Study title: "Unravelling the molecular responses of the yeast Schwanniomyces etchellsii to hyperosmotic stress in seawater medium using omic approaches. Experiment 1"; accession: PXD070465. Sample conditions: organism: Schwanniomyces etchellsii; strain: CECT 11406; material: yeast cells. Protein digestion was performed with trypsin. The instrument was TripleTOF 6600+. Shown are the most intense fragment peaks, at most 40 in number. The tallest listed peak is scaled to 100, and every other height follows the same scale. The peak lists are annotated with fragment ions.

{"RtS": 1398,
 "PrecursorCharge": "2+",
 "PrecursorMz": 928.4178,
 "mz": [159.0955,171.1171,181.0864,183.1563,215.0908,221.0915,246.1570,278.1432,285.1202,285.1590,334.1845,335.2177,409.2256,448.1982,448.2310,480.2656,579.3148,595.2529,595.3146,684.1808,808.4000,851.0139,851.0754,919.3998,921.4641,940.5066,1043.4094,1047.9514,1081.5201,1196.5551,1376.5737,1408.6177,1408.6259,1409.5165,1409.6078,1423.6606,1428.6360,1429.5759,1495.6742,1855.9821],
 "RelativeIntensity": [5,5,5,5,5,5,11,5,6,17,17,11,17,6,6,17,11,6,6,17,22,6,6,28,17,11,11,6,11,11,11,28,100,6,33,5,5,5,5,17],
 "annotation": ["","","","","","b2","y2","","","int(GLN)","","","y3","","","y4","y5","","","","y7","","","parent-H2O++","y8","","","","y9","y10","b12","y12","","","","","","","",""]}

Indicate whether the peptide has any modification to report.
Yes, the peptide has carbamidomethylation on C8.

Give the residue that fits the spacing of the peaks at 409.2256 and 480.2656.
That is a gap of 71.0400, so it matches alanine (A) (residue mass 71.0371).

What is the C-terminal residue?
R, arginine.

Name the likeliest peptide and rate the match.
  YGLNPDDC[+57.0215]LDNVAYAR (confident, 99%)

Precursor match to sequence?
From the calculated m/z, 928.4176, an error of +0.2 ppm follows.

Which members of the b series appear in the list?
b2 and b12.

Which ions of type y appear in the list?
y2, y3, y4, y5, y7, y8, y9, y10 and y12.